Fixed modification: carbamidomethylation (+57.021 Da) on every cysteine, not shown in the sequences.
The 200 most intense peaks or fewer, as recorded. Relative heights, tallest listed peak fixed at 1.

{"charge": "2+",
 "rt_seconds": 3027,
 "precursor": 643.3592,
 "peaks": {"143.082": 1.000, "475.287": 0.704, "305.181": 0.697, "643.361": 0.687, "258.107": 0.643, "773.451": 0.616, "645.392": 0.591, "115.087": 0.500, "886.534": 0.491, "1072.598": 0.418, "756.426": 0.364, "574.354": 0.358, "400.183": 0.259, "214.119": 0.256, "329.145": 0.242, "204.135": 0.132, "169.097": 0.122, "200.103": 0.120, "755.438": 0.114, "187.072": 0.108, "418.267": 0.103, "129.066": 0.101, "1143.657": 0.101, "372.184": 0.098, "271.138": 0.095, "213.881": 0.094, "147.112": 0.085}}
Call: AAAGEIQAVGITGK
Assignment confidence: 0.99
Modifications: none; Formula: C55H96N16O19; Bond coverage: 12 of 13; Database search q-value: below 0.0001; Measured neutral mass: 1284.704 Da; Stretches of unproven order: none
Peak annotations: 115.087 -> a2, 129.066 -> int AG, 143.082 -> b2, 147.112 -> y1, 187.072 -> int GE, 200.103 -> int QA, 204.135 -> y2, 214.119 -> b3, 258.107 -> int AGE, 271.138 -> b4, 305.181 -> y3, 329.145 -> int AAGE, 372.184 -> a5, 400.183 -> b5, 418.267 -> y4, 475.287 -> y5, 574.354 -> y6, 643.361 -> p(2+), 645.392 -> y7, 755.438 -> y8-H2O, 756.426 -> y8-NH3, 773.451 -> y8, 886.534 -> y9, 1072.598 -> y11

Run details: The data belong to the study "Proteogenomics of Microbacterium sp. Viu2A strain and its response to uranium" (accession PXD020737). The sample analysed here came from Microbacterium sp. Conditions of this sample: strain: Viu2A. The enzyme used for digestion was trypsin. The instrument used was Q Exactive HF.